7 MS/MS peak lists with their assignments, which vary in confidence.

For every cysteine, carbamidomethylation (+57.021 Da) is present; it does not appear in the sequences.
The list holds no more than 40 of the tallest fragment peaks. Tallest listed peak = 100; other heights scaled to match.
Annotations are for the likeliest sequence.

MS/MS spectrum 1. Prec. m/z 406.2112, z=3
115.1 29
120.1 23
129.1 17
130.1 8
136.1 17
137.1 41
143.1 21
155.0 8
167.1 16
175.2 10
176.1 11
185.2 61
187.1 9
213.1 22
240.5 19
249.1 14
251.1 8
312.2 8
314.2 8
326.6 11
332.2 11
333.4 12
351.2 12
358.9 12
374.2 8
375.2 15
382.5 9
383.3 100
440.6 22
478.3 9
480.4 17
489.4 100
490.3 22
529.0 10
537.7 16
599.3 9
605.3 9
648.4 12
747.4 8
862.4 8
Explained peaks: {"y1 +R(+10.01)": 185.2, "y2 +R(+10.01)": 351.2, "y2^2": 176.1, "y3 +E": 480.4, "y6^2 +VGE": 383.3, "y8^2 +PD": 489.4, "y8^3": 326.6, "y9^2 +P": 537.7, "y9^3": 358.9, "b2 +AA": 143.1, "y5-H2O": 648.4, "y6-H2O": 747.4, "y7-H2O": 862.4, "y9-H2O^2": 529.0, "a2": 115.1}
Suggested sequence: AAPPDVGEER(+10.01)R(+10.01) 0.99
Modified residues: a heavy SILAC label on R10 and a heavy SILAC label on R11

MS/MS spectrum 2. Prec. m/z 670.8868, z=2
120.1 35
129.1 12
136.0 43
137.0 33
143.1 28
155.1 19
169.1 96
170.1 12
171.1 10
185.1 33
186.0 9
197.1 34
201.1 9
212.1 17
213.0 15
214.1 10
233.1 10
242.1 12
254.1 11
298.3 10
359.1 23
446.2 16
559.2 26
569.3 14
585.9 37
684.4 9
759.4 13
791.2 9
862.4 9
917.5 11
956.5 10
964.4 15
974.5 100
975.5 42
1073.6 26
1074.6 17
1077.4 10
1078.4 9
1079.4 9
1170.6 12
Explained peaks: {"y1 +K(+8.01)": 155.1, "y2 +G": 212.1, "y3 +F": 359.1, "y5 +SL": 559.2, "y7 +TV": 759.4, "y9 +GT": 917.5, "y10 +G": 974.5, "y11 +V": 1073.6, "y12 +P": 1170.6, "y12^2": 585.9, "b2 +AV": 171.1, "y10-H2O": 956.5, "b11-H2O": 964.4, "a2": 143.1, "imm F": 120.1, "y10+i": 975.5, "y11+i": 1074.6}
Suggested sequence: AVPVGGTTVSLFGK(+8.01) 0.99
Modified residues: a heavy SILAC label on K14

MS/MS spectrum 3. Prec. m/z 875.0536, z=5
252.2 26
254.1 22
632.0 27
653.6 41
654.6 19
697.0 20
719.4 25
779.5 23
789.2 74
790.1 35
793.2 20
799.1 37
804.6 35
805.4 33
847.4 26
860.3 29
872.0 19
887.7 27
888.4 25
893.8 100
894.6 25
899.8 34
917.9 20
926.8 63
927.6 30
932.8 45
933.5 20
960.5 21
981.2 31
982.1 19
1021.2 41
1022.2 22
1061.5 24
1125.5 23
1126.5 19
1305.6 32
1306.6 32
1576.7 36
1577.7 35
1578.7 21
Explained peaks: no assignments
Suggested sequence: no confident match

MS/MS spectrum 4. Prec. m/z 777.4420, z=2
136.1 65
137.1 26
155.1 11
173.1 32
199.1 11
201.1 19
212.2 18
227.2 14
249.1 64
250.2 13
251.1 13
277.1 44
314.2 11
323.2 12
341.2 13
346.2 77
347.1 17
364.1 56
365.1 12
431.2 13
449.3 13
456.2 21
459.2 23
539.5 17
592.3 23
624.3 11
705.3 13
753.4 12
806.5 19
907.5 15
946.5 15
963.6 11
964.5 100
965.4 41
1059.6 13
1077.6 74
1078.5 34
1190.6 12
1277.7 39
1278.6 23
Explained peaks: {"y1 +K(+8.01)": 155.1, "y2 +G": 212.2, "y3 +E": 341.2, "y4 +D": 456.2, "y5 +K(+8.01)": 592.3, "y6 +L": 705.3, "y7 +T": 806.5, "y8 +T": 907.5, "y9 +G": 964.5, "y10 +L": 1077.6, "y10^2": 539.5, "y11 +I": 1190.6, "y12 +S": 1277.7, "b2 +LY": 277.1, "b3 +S": 364.1, "y3-H2O": 323.2, "y9-H2O": 946.5, "y10-H2O": 1059.6, "b3-H2O": 346.2, "b4-H2O": 459.2, "a2": 249.1, "a4": 449.3, "imm Y": 136.1, "b3+i": 365.1, "y9+i": 965.4, "y10+i": 1078.5, "y12+i": 1278.6}
Suggested sequence: LYSILGTTLK(+8.01)DEGK(+8.01) 0.99
Modified residues: a heavy SILAC label on K10 and a heavy SILAC label on K14

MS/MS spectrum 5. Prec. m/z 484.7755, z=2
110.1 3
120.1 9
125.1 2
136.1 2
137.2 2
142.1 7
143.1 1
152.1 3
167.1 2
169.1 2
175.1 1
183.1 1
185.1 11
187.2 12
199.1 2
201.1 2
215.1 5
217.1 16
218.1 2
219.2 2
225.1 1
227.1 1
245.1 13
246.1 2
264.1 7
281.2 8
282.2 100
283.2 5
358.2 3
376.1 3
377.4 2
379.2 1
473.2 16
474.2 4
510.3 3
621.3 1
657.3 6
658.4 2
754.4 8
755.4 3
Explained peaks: {"y1 +R(+10.01)": 185.1, "y2 +P": 282.2, "y4 +LD": 510.3, "y5 +F": 657.3, "y6 +P": 754.4, "b2 +LT": 215.1, "y2-H2O": 264.1, "a2": 187.2, "imm F": 120.1, "y5+i": 658.4, "y6+i": 755.4}
Suggested sequence: LTPFLDPR(+10.01) 0.99
Modified residues: a heavy SILAC label on R8

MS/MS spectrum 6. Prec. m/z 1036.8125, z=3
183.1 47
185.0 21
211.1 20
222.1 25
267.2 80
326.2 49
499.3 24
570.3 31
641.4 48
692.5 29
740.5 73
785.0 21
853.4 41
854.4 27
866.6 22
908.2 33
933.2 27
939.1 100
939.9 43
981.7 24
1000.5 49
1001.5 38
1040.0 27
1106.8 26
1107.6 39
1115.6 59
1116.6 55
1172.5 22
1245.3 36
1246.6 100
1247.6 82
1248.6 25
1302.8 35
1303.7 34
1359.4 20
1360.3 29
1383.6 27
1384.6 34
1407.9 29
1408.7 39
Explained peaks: {"y1 +R(+10.01)": 185.0, "y4 +SNL": 499.3, "y5 +A": 570.3, "y6 +A": 641.4, "y7 +V": 740.5, "y8 +I": 853.4, "y9 +F": 1000.5, "y10 +D": 1115.6, "y11 +M": 1246.6, "y12 +H": 1383.6, "y12^2": 692.5, "y15^2 +SNF": 866.6, "y17^2 +DD": 981.7, "y19^2 +K(+8.01)D": 1106.8, "y21^2 +FE": 1245.3, "y22^2 +D": 1302.8, "y23^2 +I": 1359.4, "y24^2 +P": 1407.9, "y24^3": 939.1, "a2": 267.2, "y8+i": 854.4, "y9+i": 1001.5, "y11+i": 1247.6}
Suggested sequence: MYPIDFEK(+8.01)DDDSNFHMDFIVAASNLR(+10.01) 0.99
Modified residues: a heavy SILAC label on K8 and a heavy SILAC label on R26

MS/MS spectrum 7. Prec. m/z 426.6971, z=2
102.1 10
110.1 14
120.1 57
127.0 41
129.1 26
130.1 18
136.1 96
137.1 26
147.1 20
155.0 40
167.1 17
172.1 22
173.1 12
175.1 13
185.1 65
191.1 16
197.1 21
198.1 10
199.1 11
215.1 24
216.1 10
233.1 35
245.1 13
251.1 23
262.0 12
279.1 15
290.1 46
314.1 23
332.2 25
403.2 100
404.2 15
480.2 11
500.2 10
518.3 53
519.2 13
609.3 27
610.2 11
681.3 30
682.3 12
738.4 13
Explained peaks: {"y1 +R(+10.01)": 185.1, "y2 +F": 332.2, "y3 +A": 403.2, "y4 +D": 518.3, "y5 +Y": 681.3, "b2 +GN": 172.1, "y1-H2O": 167.1, "y2-H2O": 314.1, "b2-NH3": 155.0, "imm F": 120.1, "imm Y": 136.1, "y3+i": 404.2, "y4+i": 519.2, "y5+i": 682.3}
Suggested sequence: GNYDAFR(+10.01) 0.99
Modified residues: a heavy SILAC label on R7

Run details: Sample: Homo sapiens. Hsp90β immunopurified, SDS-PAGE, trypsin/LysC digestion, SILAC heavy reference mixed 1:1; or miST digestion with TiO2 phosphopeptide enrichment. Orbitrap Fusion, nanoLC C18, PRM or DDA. Data were collected on Orbitrap Fusion. Expect fragment mass errors of up to 0.5 m/z.